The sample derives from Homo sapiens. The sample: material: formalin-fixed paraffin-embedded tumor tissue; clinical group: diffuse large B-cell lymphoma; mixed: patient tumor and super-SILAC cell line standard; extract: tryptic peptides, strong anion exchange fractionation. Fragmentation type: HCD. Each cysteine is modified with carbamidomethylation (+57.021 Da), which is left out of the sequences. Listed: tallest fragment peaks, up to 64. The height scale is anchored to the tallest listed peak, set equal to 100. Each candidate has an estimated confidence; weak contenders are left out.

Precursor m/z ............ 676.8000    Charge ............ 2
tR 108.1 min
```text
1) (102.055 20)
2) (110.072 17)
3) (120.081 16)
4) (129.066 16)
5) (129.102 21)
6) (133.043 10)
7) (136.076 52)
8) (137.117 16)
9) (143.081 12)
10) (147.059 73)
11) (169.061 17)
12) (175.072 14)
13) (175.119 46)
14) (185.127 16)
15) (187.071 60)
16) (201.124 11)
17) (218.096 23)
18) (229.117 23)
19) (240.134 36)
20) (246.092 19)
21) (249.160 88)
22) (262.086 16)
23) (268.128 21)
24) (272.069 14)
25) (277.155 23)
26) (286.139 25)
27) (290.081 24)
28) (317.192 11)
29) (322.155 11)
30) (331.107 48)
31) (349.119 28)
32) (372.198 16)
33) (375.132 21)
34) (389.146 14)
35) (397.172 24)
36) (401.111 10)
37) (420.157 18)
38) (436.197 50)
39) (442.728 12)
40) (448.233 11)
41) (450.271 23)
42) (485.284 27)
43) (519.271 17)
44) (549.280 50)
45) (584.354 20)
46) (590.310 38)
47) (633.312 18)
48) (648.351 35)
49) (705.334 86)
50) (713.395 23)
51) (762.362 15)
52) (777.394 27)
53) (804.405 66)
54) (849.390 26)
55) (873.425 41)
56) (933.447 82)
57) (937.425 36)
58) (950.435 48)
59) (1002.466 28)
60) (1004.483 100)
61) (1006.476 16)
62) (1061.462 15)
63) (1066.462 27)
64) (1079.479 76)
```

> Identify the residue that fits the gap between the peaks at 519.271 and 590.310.
Between the peaks lies a gap of 71.039, matching alanine (A), for which the residue mass is 71.037.

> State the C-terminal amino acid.
Arginine [R].

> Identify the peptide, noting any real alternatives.
(+43.01)-SSMAEVDAAMAAR
Confidence: 99%

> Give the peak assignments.
175.119 [y1], 317.192 [y3], 448.233 [y4], 519.271 [y5], 590.310 [y6], 705.334 [y7], 804.405 [y8], 933.447 [y9], 1004.483 [y10], 349.119 [b3], 420.157 [b4], 331.107 [b3-H2O], 286.139 [int(VDA)], 389.146 [int(DAAM)], 102.055 [immonium E]